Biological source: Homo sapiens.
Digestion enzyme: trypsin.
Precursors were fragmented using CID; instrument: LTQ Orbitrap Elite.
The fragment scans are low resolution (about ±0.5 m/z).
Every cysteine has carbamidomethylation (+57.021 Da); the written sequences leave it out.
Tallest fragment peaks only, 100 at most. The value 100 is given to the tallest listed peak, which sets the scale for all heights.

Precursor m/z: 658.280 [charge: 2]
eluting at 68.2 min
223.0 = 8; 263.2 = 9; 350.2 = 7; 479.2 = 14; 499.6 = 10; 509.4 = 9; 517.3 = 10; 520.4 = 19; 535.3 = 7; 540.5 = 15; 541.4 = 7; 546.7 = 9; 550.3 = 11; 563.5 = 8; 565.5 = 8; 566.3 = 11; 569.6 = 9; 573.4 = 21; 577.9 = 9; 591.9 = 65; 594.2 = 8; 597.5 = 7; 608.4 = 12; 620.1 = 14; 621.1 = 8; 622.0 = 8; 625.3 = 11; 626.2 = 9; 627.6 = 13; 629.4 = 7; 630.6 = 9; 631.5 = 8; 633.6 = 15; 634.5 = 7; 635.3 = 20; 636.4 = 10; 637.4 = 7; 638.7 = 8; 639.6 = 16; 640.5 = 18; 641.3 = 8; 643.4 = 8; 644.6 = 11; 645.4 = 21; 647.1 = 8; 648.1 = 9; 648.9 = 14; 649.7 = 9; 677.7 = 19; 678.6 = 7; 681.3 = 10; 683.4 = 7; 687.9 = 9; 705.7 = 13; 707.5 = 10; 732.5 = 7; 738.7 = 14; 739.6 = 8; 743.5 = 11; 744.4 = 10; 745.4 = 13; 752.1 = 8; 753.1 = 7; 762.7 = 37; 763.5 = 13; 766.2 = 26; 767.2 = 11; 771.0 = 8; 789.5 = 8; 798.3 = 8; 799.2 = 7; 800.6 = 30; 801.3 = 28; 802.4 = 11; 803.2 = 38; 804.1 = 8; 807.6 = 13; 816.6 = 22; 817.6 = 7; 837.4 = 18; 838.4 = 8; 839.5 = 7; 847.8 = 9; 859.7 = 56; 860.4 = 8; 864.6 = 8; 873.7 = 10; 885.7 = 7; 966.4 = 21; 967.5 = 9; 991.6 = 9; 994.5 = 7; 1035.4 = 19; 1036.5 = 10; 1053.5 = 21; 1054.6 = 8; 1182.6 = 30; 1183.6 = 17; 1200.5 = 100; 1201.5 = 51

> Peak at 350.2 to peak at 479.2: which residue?
A residue mass of 129.0, that of glutamate (E), matches the observed gap of 129.0.

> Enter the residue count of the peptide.
It has 12 residues.

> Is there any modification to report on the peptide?
The answer is no.

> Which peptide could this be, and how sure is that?
FVDSGEMAESFP, probability 0.99

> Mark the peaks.
263.2 y2, 350.2 y3, 479.2 y4, 550.3 y5, 635.3 b6, 636.4 b6 isotope, 681.3 y6, 837.4 b8, 838.4 b8 isotope, 966.4 b9, 967.5 b9 isotope, 1035.4 b10-H2O, 1036.5 b10-H2O isotope, 1053.5 b10, 1054.6 b10 isotope, 1182.6 b11-H2O, 1183.6 b11-H2O isotope, 1200.5 b11, 1201.5 b11 isotope

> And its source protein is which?
Histone acetyltransferase p300 (EP300, Q09472), residues 1343 to 1354.

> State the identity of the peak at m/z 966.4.
You are looking at b9 at m/z 966.4, which corresponds to the first 9 residues (FVDSGEMAE), charge 1+.